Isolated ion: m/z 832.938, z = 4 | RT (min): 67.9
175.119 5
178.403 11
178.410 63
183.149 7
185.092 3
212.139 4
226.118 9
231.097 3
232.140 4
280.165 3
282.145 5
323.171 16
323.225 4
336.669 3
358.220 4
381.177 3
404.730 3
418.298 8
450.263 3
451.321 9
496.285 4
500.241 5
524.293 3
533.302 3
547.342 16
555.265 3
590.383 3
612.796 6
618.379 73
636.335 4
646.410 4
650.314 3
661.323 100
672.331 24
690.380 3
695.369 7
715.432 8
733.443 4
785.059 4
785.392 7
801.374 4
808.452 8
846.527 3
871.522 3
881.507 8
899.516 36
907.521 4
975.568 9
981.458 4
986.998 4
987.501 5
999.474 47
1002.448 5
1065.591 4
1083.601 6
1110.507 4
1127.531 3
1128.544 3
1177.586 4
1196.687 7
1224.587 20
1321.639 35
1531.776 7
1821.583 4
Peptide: [+304.2071]-LEAPPSPSLGSGLGTEPLPPQPTEPSSPER, probability 0.99
Mods: a TMTpro tag on the N-terminus | Calculated mass: 3327.7159 Da | Matched intensity: 70% | Bond coverage: 15 of 29 | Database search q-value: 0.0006 | Order taken from the database: P5-S6, P7-S8, G10-E16, P17-L18, P22-T23, P25-E29
Marked peaks: y12++ (661.32) | b3 (618.38) | y9 (999.47) | b6 (899.52) | y12 (1321.64) | y6 (672.33) | y11 (1224.59) | b2 (547.34) | internal PPQ (323.17) | internal PQ (226.12) | b6-H2O (881.51) | b1 (418.30) | b4 (715.43) | y14 (1531.78) | b9 (1196.69) | b8 (1083.60) | y11++ (612.80) | y9++ (500.24) | y1 (175.12) | internal PPS (282.15) | b8-H2O (1065.59) | y7 (801.37) | y9-H2O (981.46) | y10-NH3 (1110.51) | internal TE (231.10) | internal PS (185.09) | a6 (871.52) | y10 iso1 (1128.54) | y10-H2O++ (555.27) | y6++ (336.67) | internal PPQPTE (650.31) | a3 (590.38) | y10 (1127.53)

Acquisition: Organism(s): Homo sapiens. Experimental condition: strain: HCT116; material: cell lysate; extract: soluble fraction after 48-58 °C heat gradient; multiplexed treatments: water control, O-acetyl-ADP-ribose, ADP-ribose, nicotinamide, NAD, AMP (1 mM each). Proteins were cut into peptides with trypsin. Mass spectrometer: Orbitrap Fusion Lumos. Fragmentation method: HCD.